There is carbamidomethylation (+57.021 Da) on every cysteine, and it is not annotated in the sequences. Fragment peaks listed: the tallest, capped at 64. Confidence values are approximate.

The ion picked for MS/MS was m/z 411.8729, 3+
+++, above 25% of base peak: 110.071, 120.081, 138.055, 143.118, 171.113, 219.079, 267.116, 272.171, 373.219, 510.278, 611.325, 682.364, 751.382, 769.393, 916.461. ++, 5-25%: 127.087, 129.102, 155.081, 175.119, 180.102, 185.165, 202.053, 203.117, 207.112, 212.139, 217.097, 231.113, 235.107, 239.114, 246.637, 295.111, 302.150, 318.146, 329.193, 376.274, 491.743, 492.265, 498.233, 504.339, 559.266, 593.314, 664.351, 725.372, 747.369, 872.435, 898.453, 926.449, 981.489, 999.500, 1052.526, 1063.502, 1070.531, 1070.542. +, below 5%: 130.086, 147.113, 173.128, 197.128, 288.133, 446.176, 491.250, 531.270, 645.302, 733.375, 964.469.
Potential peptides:
  VAM[+15.9949]FSATHTPR, 99%
Share of listed intensity explained: 68% | Backbone bonds with an ion: 9 of 10 | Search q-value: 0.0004 | Residues whose order the peaks leave open: V1-A2
Fragment assignments:
mz,ion
110.071,immonium H
120.081,immonium F
143.118,a2
171.113,b2
175.119,y1
207.112,internal FS-CO
217.097,internal FS-H2O
219.079,internal AM[+15.9949]
235.107,internal FS
239.114,internal TH
246.637,y4-H2O^2
267.116,internal M[+15.9949]F-CO
272.171,y2
295.111,internal M[+15.9949]F
318.146,b3
373.219,y3
492.265,y4-H2O
510.278,y4
593.314,y5-H2O
611.325,y5
664.351,y6-H2O
682.364,y6
751.382,y7-H2O
769.393,y7
898.453,y8-H2O
916.461,y8
999.500,y9-CH4SO
1063.502,y9
1070.542,y10-CH4SO

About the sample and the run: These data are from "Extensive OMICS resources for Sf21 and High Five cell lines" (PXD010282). The study covers Spodoptera frugiperda and Trichoplusia ni. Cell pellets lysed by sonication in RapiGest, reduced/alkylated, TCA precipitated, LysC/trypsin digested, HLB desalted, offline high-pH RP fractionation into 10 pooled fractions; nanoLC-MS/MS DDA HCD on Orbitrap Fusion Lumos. Cleavage enzyme: trypsin. Multiply charged fragments may be listed at their singly charged m/z, since the data were charge-deconvoluted.